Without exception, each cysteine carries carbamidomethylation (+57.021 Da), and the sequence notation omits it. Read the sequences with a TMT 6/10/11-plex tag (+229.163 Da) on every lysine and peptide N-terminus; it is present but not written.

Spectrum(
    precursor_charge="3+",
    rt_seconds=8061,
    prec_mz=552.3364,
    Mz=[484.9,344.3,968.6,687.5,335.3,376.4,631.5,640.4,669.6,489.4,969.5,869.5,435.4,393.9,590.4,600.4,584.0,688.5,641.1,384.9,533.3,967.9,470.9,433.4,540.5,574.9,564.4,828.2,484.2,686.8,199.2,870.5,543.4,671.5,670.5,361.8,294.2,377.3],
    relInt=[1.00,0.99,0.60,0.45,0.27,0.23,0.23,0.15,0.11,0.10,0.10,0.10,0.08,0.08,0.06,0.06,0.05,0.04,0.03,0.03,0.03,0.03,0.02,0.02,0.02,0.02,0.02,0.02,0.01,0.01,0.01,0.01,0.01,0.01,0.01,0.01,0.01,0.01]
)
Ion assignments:
376.4: y1
489.4: y2
590.4: y3
687.5: y4
393.9: y5 2+
869.5: b6
435.4: b6 2+
968.6: b7
484.9: b7 2+
533.3: b8 2+
584.0: b9 2+
640.4: b10 2+
669.6: y4-H2O
384.9: y5-H2O 2+
631.5: b10-H2O 2+
344.3: b1 or y4 2+
377.3: y1 M+1
670.5: y4-H2O M+1
688.5: y4 M+1
870.5: b6 M+1
969.5: b7 M+1
Candidate: NSPPPFVPTLK (near certain)
Calculated monoisotopic mass: 1653.9860 Da
Precursor mass error: +0.8 ppm
Share of listed intensity explained: 88%
Bonds covered: 5 of 10
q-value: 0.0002
Protein: Citron Rho-interacting kinase (CIT, O14578)
Protein's organism: Homo sapiens
Measured neutral mass: 1653.987 Da

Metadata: Species sampled: Homo sapiens. Recorded for this sample: run type: fraction series; strain: Jurkat; material: cells; health: T-cell acute lymphoblastic leukemia cell line; time: 4 hours; tmt channels: vehicle (DMSO) x3, ALV1 1 µM, ALV2 1 µM; fraction: 15. enzyme=trypsin. Precursors were fragmented using CID; instrument: Orbitrap Fusion Lumos. MS2 resolution: low (0.5 m/z tolerance).